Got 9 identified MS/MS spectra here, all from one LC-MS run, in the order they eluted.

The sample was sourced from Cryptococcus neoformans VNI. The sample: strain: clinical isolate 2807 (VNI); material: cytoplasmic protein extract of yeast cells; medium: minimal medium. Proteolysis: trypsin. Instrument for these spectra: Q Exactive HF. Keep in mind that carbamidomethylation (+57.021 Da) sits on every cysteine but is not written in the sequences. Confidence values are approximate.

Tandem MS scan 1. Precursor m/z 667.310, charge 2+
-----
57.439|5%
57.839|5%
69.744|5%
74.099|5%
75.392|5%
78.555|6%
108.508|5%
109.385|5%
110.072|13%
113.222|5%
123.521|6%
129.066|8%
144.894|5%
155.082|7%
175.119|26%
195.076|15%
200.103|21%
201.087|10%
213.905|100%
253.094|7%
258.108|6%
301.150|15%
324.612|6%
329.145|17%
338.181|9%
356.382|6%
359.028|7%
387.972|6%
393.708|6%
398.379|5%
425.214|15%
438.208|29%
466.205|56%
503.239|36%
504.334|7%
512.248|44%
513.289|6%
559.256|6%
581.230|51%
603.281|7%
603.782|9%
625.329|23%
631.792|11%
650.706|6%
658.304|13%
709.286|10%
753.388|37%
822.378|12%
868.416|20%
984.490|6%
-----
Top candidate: AGAEHDGAISSYR [0.99]
Annotation:
mz,ion
110.072,H immonium
129.066,b2
175.119,y1
200.103,b3
201.087,int. AE
253.094,int. HD
258.108,int. GAE
301.150,a4
329.145,b4
338.181,y2
425.214,y3
438.208,a5
466.205,b5
503.239,y9^2
512.248,y4
581.230,b6
603.281,y11^2
603.782,y11^2 isotope
625.329,y5
631.792,y12^2
658.304,prec-H2O^2
709.286,b8
753.388,y7
822.378,b9
868.416,y8

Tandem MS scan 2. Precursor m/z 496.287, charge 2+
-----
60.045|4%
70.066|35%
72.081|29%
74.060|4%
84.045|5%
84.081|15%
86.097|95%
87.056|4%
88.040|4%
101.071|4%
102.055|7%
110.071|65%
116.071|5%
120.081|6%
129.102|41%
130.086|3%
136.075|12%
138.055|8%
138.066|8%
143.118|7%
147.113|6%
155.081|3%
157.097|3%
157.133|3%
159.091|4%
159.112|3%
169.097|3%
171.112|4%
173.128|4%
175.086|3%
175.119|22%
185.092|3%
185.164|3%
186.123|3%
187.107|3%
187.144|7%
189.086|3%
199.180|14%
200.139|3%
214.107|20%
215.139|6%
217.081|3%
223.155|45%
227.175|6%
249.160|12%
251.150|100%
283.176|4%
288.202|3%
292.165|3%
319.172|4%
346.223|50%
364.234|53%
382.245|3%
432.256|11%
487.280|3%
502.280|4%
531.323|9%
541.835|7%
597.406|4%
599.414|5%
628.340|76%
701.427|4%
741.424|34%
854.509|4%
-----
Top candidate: HLIPAIGDR [0.98]
Annotation:
mz,ion
70.066,P immonium
86.097,L/I immonium
88.040,D immonium
110.071,H immonium
143.118,int. IG-CO
169.097,int. PA
171.112,int. IG
175.119,y1
199.180,int. LI-CO
223.155,a2
227.175,int. LI
251.150,b2
346.223,b3-H2O
364.234,b3
487.280,prec-H2O^2
628.340,y6
741.424,y7
854.509,y8

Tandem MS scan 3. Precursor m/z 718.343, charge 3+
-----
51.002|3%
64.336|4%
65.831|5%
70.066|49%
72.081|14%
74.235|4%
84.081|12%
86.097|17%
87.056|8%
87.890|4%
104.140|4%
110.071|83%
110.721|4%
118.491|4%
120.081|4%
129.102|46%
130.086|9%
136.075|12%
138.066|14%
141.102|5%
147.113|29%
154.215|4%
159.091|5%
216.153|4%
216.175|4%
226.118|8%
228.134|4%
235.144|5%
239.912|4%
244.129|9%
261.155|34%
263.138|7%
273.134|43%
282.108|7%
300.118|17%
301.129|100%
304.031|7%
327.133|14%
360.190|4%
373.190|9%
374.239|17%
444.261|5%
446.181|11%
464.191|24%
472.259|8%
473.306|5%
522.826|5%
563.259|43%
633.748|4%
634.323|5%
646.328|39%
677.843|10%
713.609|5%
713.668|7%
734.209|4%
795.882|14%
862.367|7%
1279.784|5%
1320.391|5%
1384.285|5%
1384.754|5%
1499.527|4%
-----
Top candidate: HYYVPSDPAEDDKYVINK [0.90]
Annotation:
mz,ion
70.066,P immonium
72.081,V immonium
84.081,K-NH3 immonium
86.097,L/I immonium
87.056,N immonium
110.071,H immonium
129.102,y1-H2O
130.086,y1-NH3
136.075,Y immonium
147.113,y1
228.134,int. IN
235.144,int. YV-CO
244.129,y2-NH3
261.155,y2
263.138,int. YV
273.134,a2
282.108,int. PSD-H2O
300.118,int. PSD
301.129,b2
327.133,int. YY
360.190,int. YVP
374.239,y3
446.181,b3-H2O
464.191,b3
473.306,y4
563.259,b4
646.328,y11^2
795.882,y14^2
862.367,b7

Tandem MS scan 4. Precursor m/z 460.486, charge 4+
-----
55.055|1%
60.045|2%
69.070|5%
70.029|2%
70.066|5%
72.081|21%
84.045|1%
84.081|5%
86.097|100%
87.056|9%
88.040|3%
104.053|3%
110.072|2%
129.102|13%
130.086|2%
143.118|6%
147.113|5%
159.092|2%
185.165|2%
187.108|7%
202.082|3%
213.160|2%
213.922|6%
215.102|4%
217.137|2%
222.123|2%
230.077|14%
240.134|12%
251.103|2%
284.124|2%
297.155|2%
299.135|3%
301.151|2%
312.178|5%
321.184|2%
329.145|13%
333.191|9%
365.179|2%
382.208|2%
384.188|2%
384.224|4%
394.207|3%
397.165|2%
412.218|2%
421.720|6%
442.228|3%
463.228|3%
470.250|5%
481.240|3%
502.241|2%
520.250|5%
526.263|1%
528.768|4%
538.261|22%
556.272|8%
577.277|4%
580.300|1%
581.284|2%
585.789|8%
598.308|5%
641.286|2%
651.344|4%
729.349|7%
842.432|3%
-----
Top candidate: EKPGSGINDVLMQHWK [0.99]
Annotation:
mz,ion
60.045,S immonium
70.066,P immonium
72.081,V immonium
84.045,E-H2O immonium
84.081,K-NH3 immonium
86.097,L/I immonium
87.056,N immonium
88.040,D immonium
104.053,M immonium
110.072,H immonium
129.102,y1-H2O
130.086,y1-NH3
147.113,y1
159.092,W immonium
185.165,int. VL-CO
187.108,int. DV-CO
202.082,int. GSG
213.160,int. VL
215.102,int. DV
230.077,int. ND
240.134,b2-H2O
299.135,int. PGSG
329.145,int. NDV
333.191,y2
365.179,y5^2
384.224,a4
394.207,b4-H2O
397.165,int. MQH
412.218,b4
421.720,y6^2
442.228,int. INDV
470.250,y3
481.240,b5-H2O
520.250,y8-NH3^2
526.263,int. PGSGIN
528.768,y8^2
538.261,b6-H2O
556.272,b6
577.277,y9-NH3^2
580.300,y4-H2O
581.284,y4-NH3
585.789,y9^2
598.308,y4
651.344,b7-H2O
729.349,y5
842.432,y6

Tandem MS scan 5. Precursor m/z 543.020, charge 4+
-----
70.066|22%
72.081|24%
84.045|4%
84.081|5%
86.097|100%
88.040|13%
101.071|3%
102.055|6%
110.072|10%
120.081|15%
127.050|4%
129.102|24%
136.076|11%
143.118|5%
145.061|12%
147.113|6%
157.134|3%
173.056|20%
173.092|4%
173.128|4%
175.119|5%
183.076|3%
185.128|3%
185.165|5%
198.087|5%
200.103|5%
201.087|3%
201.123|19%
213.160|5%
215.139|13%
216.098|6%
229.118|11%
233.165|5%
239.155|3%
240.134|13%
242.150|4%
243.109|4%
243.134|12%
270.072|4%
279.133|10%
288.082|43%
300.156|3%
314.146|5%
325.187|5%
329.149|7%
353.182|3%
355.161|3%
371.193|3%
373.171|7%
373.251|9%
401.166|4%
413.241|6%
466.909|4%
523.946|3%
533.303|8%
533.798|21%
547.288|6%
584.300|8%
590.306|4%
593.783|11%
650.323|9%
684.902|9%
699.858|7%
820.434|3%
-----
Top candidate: DGDLEAGIVIHEYSHGLSTR [0.90]
Annotation:
mz,ion
72.081,V immonium
84.045,E-H2O immonium
86.097,L/I immonium
88.040,a1
102.055,E immonium
110.072,H immonium
136.076,Y immonium
145.061,a2
173.056,b2
173.092,int. EA-CO
173.128,int. LS-CO
175.119,y1
183.076,int. EA-H2O
185.165,int. IV-CO
201.087,int. EA
201.123,int. LS
213.160,int. IV
215.139,int. LE-CO
229.118,int. DL
242.150,int. AGI
243.134,int. LE
270.072,b3-H2O
288.082,b3
371.193,int. LEAG
373.171,a4
401.166,b4
466.909,y12^3
533.303,y5
547.288,y15^3
590.306,y16^3
593.783,y10^2
650.323,y11^2
699.858,y12^2
820.434,y15^2

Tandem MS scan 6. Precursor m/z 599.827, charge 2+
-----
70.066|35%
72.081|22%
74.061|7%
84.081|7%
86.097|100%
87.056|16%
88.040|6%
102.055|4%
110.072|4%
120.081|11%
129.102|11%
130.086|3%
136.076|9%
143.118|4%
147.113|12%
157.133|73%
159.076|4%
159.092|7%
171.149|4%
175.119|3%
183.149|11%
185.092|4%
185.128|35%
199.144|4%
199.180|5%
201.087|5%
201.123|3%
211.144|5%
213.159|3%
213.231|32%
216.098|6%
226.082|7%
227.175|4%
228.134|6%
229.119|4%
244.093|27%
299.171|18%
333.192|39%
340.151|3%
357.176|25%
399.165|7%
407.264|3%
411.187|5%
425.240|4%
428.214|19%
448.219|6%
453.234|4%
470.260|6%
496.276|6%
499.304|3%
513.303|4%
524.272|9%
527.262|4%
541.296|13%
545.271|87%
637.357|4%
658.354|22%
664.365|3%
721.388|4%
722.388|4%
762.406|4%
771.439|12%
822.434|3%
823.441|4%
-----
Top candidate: ALNELIPDWK [0.99]
Annotation:
mz,ion
70.066,P immonium
84.081,K-NH3 immonium
86.097,L/I immonium
87.056,N immonium
88.040,D immonium
102.055,E immonium
129.102,y1-H2O
130.086,y1-NH3
147.113,y1
157.133,a2
159.092,W immonium
183.149,int. IP-CO
185.128,b2
199.180,int. LI-CO
211.144,int. IP
216.098,int. NE-CO
226.082,int. NE-H2O
227.175,int. LI
228.134,int. LN
244.093,int. NE
299.171,b3
333.192,y2
357.176,int. LNE
399.165,int. PDW
411.187,b4-NH3
428.214,b4
448.219,y3
470.260,int. LNEL
513.303,a5
524.272,b5-NH3
527.262,y4-H2O
541.296,b5
545.271,y4
637.357,b6-NH3
658.354,y5
771.439,y6

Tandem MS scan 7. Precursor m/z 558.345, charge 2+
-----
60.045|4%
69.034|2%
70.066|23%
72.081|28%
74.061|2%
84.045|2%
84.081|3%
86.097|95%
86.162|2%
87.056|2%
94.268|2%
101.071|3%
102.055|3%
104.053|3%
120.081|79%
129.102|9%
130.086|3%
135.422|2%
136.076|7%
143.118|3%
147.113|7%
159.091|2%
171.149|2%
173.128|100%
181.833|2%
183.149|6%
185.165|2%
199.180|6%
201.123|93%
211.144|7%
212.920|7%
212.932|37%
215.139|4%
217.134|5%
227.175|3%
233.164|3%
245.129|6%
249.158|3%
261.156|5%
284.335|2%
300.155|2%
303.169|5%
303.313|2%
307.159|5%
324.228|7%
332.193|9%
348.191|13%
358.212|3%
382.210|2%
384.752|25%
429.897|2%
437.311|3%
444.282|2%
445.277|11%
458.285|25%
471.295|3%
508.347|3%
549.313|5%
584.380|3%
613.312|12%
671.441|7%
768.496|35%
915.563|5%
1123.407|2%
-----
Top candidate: SIFPLLIANK [0.99]
Annotation:
mz,ion
60.045,a1
70.066,P immonium
84.081,K-NH3 immonium
86.097,L/I immonium
87.056,N immonium
120.081,F immonium
129.102,y1-H2O
130.086,y1-NH3
147.113,y1
173.128,a2
183.149,int. PL-CO
199.180,int. LL-CO
201.123,b2
211.144,int. PL
217.134,int. FP-CO
227.175,int. LL
245.129,int. FP
261.156,y2
324.228,int. PLL
332.193,y3
348.191,b3
358.212,int. IFP
384.752,y7^2
437.311,int. PLLI
445.277,y4
458.285,y8^2
471.295,int. IFPL
508.347,int. PLLIA
671.441,y6
768.496,y7
915.563,y8

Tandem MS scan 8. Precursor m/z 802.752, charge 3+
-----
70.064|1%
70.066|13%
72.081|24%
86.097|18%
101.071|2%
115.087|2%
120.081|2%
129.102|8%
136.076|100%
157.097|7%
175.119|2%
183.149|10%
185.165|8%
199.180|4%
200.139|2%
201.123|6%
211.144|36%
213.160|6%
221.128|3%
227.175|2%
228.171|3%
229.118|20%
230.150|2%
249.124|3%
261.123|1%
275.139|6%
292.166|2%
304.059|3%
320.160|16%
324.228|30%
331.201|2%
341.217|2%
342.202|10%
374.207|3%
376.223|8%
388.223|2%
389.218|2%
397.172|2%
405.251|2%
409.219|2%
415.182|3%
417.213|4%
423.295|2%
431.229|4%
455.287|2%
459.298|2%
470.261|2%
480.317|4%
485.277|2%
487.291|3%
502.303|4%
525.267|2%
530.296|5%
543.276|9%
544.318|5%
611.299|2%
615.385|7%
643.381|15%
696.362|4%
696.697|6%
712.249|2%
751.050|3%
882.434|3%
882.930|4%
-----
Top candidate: VGYPLLPDTTKPESLEAWYAR [0.90]
Annotation:
mz,ion
70.066,P immonium
72.081,V immonium
86.097,L/I immonium
129.102,a2
136.076,Y immonium
157.097,b2
175.119,y1
183.149,int. PL-CO
199.180,int. LL-CO
201.123,int. SL
211.144,int. PL
227.175,int. LL
230.150,int. TK
261.123,int. YP
292.166,a3
320.160,b3
324.228,int. PLL
374.207,int. YPL
389.218,a4
409.219,y3
415.182,int. PDTT
417.213,b4
431.229,int. GYPL
487.291,int. YPLL
502.303,a5
530.296,b5
543.276,int. PDTTK
611.299,y10^2
615.385,a6
643.381,b6
696.362,y18^3
696.697,y18^3 isotope
882.434,y15^2
882.930,y15^2 isotope

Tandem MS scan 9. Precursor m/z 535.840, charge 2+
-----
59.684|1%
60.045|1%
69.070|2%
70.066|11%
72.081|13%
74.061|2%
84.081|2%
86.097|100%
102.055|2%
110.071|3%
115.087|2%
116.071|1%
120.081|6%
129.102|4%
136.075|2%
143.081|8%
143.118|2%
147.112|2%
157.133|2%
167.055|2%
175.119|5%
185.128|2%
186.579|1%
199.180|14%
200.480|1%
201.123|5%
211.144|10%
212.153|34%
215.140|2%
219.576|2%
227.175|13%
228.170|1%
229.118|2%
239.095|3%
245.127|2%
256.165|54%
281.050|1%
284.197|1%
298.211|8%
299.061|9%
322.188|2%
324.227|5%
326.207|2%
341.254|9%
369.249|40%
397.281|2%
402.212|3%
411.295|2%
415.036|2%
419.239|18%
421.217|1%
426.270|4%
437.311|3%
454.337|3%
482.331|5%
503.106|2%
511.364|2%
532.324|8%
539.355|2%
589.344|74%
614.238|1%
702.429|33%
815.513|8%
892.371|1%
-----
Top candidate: AAILLGLPFR [0.99]
Annotation:
mz,ion
70.066,P immonium
86.097,L/I immonium
115.087,a2
120.081,F immonium
143.081,b2
157.133,int. AI-CO
175.119,y1
185.128,int. AI
199.180,int. IL-CO
211.144,int. LP
227.175,int. IL
228.170,a3
245.127,int. PF
256.165,b3
284.197,int. LLG
298.211,int. AIL
322.188,y2
341.254,a4
369.249,b4
397.281,int. ILLG
402.212,y3-NH3
411.295,int. AILL
419.239,y3
454.337,a5
482.331,b5
532.324,y4
539.355,b6
589.344,y5
702.429,y6
815.513,y7